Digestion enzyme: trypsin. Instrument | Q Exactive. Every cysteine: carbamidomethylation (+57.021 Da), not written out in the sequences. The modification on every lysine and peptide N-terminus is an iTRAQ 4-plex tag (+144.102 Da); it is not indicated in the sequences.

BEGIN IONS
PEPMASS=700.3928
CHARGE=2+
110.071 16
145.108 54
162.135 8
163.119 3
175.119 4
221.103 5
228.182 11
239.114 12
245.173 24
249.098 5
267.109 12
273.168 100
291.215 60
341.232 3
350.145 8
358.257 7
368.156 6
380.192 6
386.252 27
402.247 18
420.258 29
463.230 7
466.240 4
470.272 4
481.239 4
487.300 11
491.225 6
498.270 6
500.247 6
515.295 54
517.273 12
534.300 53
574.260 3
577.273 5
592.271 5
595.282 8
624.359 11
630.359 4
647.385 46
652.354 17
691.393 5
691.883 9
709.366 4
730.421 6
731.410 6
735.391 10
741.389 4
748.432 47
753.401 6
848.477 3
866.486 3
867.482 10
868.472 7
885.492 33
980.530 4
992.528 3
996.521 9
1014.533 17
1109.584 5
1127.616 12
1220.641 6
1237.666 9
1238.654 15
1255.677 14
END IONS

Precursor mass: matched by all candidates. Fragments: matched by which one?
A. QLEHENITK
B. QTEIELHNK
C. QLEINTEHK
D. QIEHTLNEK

D

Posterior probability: 99%
Assignments:
| m/z | ion |
|---|---|
| 291.215 | y_1 |
| 420.258 | y_2 |
| 534.300 | y_3 |
| 647.385 | y_4 |
| 748.432 | y_5 |
| 885.492 | y_6 |
| 1014.533 | y_7 |
| 1127.616 | y_8 |
| 273.168 | b_1 |
| 386.252 | b_2 |
| 515.295 | b_3 |
| 652.354 | b_4 |
| 753.401 | b_5 |
| 866.486 | b_6 |
| 980.530 | b_7 |
| 402.247 | y_2-H2O |
| 517.273 | y_3-NH3 |
| 630.359 | y_4-NH3 |
| 730.421 | y_5-H2O |
| 731.410 | y_5-NH3 |
| 867.482 | y_6-H2O |
| 868.472 | y_6-NH3 |
| 996.521 | y_7-H2O |
| 498.270 | b_3-NH3 |
| 735.391 | b_5-H2O |
| 848.477 | b_6-H2O |
| 245.173 | a_1 |
| 358.257 | a_2 |
| 487.300 | a_3 |
| 624.359 | a_4 |
| 691.393 | precursor-H2O++ |
| 691.883 | precursor-NH3++ |
| 221.103 | int HT-H2O |
| 239.114 | int HT |
| 249.098 | int EH-H2O |
| 267.109 | int EH |
| 350.145 | int EHT-H2O |
| 368.156 | int EHT |
| 380.192 | int IEH |
| 466.240 | int HTLN |
| 481.239 | int IEHT |
| 110.071 | imm(H) |
| 145.108 | whole tag |